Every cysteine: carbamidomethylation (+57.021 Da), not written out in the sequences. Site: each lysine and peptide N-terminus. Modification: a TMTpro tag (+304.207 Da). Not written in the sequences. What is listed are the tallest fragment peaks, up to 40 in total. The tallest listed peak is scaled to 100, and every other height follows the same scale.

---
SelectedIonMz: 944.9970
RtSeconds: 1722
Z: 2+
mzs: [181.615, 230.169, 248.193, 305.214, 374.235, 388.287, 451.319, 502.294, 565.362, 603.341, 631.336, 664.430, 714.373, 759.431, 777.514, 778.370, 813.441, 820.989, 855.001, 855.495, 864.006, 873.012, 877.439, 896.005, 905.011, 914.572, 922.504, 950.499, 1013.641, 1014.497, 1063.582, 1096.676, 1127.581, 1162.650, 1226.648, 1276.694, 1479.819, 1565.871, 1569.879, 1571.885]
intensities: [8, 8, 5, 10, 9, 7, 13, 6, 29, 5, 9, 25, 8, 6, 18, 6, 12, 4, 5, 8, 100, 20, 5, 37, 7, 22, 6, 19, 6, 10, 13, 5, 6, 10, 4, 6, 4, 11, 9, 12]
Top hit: S[+79.9663]QEM[+15.9949]VHLVNK
Est. probability: 99%
Lower-ranked matches: none
Modified residues: phosphorylation on S1 and oxidation on M4; Calculated mass: 1887.9775 Da; Precursor error: +1.0 ppm; Protein's organism: Homo sapiens; Residues the ladder does not order: S1-M4
Fragment matches: y1 = 451.32; y2 = 565.36; y3 = 664.43; y4 = 777.51; y5 = 914.57; y6 = 1013.64; y7-CH4SO = 1096.68; b2-H3PO4 = 502.29; b3-H3PO4 = 631.34; b4-H3PO4 = 778.37; b5-H3PO4 = 877.44; b6-H3PO4 = 1014.50; b7-H3PO4 = 1127.58; b8-H3PO4 = 1226.65; parent-H3PO4++ = 896.01; cleaved tag = 305.21

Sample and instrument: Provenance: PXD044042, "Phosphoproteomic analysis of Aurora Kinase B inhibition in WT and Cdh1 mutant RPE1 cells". Source species: Homo sapiens. Sample details: strain: RPE1; material: cells; tmt mix: wild type and Cdh1 mutant, barasertib and untreated. The proteins underwent trypsin digestion. Fragment spectra were generated by HCD and measured on Orbitrap Eclipse.